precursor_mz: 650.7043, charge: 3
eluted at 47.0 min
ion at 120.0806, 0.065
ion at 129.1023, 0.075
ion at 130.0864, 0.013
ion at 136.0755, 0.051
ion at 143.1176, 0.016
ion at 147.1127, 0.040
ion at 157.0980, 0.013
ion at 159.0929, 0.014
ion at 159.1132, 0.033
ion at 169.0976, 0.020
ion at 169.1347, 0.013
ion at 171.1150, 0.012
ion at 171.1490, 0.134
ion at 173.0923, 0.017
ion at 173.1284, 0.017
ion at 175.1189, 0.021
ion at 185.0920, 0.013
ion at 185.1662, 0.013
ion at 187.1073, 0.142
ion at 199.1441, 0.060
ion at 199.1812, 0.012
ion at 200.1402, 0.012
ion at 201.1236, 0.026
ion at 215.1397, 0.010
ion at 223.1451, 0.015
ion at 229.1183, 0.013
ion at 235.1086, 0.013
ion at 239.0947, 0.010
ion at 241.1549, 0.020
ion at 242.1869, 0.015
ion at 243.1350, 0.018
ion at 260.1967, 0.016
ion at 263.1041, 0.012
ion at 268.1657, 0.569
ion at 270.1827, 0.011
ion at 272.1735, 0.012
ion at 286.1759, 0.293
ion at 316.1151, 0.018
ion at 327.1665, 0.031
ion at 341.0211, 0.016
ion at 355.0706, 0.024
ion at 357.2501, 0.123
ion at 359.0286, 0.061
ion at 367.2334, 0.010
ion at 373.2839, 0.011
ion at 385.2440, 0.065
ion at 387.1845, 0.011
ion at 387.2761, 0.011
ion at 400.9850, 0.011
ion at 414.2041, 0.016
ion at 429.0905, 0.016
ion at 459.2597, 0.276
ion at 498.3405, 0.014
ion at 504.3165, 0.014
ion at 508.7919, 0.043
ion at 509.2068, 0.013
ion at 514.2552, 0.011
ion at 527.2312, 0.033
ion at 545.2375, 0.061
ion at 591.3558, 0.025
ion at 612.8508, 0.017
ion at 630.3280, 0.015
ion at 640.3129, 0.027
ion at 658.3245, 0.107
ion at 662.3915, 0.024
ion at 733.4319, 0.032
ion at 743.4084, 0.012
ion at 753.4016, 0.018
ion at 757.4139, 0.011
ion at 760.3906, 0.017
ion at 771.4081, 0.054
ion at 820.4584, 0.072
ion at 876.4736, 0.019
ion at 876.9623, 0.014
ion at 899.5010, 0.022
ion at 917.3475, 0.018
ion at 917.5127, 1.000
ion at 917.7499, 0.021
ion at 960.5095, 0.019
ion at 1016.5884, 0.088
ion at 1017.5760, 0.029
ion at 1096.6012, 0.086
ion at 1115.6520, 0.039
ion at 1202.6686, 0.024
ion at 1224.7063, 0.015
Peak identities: 175.12 [y1 +R], 272.17 [y2 +P], 498.34 [y4 +LI], 1096.60 [y10], 1224.71 [y11 +K], 612.85 [y11++], 876.47 [y16++], 199.14 [b2 +VV], 270.18 [b3 +A], 514.26 [b5 +ED], 917.51 [y17-NH3++], 171.15 [a2], 242.19 [a3], 316.12 [internal AED]
Rank 1: VVAEDVLKPGTEDVLIPR
Posterior probability: 0.65
Alternatives: none in contention
Observed mass: 1949.091 Da

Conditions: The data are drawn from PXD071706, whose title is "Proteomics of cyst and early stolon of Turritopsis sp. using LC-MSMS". Sample details: organism: Turritopsis sp; material: cyst; treatment: mechanical injury. Digest: trypsin. Instrument: LTQ Orbitrap, HCD.